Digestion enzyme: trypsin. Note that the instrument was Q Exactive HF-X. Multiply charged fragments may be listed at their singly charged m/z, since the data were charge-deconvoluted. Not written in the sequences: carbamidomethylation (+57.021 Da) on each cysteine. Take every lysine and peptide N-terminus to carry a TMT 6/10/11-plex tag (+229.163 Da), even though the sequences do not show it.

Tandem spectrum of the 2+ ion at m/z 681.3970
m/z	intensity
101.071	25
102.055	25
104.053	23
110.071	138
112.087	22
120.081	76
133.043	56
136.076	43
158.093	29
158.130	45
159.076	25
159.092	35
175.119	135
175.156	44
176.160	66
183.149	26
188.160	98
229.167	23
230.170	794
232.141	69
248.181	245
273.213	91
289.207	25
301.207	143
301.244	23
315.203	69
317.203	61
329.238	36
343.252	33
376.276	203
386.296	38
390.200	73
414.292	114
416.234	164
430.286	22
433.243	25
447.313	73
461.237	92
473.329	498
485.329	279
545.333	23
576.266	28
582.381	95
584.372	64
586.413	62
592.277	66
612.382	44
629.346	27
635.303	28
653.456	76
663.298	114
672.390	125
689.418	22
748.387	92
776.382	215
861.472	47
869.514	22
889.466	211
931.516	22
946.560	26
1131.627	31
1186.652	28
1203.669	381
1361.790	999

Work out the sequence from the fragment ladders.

From precursor m/z 681.3970 and charge 2+, the neutral mass comes to 1360.779 Da.

Beginning at water plus a proton (19.018), read the y ions from the C-terminus:
y1 376.276: +357.258 = K(+229.16)
y2 473.329: +97.053 = P
y3 586.413: +113.084 = L/I
y ion 946.560: +360.147 = an unassigned stretch
Delta (MH+ - last y): 415.23 = possibly W, or A + D, or E + G, after taking off the terminal +229.16

From a start of one proton (1.007), the b ions read from the N-terminal end:
b1 301.207: +300.200 = A with the terminal +229.16
b2 416.234: +115.027 = D
b3 576.266: +160.032 = C(+57.02)
b4 663.298: +87.032 = S
b5 776.382: +113.084 = L/I
b6 889.466: +113.084 = L/I
The last b ion falls 454.31 short of MH+ minus water, which corresponds to possibly K(+229.16) + P

It matches ADCSLLPK, which is 1360.779 Da by calculation. Note that the steps do not separate L from I.

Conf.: 0.99
Annotated peaks: 376.28 [y1]; 473.33 [y2]; 586.41 [y3]; 946.56 [y6]; 301.21 [b1]; 416.23 [b2]; 576.27 [b3]; 663.30 [b4]; 776.38 [b5]; 889.47 [b6]; 273.21 [a1]; 635.30 [a4]; 748.39 [a5]; 861.47 [a6]; 672.39 [parent-H2O 2+]; 1361.79 [parent]; 133.04 [immonium C(cam)]; 230.17 [intact tag]